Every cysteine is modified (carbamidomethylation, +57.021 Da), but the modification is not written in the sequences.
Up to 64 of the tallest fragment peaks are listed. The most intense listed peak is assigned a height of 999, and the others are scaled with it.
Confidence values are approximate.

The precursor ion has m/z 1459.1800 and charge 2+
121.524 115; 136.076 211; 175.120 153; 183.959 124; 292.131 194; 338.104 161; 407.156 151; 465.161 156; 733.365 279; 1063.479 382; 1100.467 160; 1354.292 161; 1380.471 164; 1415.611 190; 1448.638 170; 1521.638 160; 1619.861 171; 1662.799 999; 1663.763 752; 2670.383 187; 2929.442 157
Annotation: y1 +R at 175.12 | y7 at 733.37 | y10 +SQD at 1063.48 | y15 at 1662.80 | b2 +YQ at 292.13 | b3 +D at 407.16 | int(DEYG) at 465.16 | imm Y at 136.08
Proposed peptide: YQDEYGVSSIIPNFQISQDSVGNSNR [possible, 60%] / anything else [possible, 40%]

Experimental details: Sample origin: Homo sapiens. Sample conditions: strain: MCF7; material: whole cell lysate; extract: affinity pull-down on immobilised UNC0965 (biotinylated UNC0638). Proteins were cut into peptides with trypsin. Instrument for these spectra: Q Exactive. Fragment peaks have been charge-reduced to 1+ wherever their charge could be determined.